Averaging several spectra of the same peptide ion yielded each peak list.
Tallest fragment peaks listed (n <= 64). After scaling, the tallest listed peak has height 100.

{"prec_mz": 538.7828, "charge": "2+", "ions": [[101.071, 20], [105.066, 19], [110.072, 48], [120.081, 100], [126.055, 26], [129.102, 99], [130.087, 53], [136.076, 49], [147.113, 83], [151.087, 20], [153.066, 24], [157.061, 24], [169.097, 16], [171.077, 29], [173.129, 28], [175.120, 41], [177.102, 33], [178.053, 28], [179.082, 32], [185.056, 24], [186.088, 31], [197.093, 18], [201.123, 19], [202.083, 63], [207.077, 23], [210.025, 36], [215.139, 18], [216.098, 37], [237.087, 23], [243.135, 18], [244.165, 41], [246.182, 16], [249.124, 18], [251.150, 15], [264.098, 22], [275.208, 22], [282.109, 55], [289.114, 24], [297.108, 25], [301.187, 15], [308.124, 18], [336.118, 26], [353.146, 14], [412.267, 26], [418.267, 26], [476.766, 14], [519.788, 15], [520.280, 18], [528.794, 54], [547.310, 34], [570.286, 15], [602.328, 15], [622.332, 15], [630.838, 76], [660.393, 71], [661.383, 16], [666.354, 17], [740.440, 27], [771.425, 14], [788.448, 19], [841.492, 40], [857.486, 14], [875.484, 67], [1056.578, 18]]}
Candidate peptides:
* SNSQLETAVK, confident, 99%
Bond coverage: 7 of 9
Order not fixed by the main ion series: S1-N2, T7-A8
Assignments: 147.11 y_1 | 246.18 y_2 | 418.27 y_4 | 547.31 y_5 | 660.39 y_6 | 788.45 y_7 | 875.48 y_8 | 202.08 b_2 | 289.11 b_3 | 129.10 y_1-H2O | 130.09 y_1-NH3 | 771.43 y_7-NH3 | 185.06 b_2-NH3 | 101.07 imm Q

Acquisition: The sample originates from Escherichia coli. Acquired with HCD fragmentation.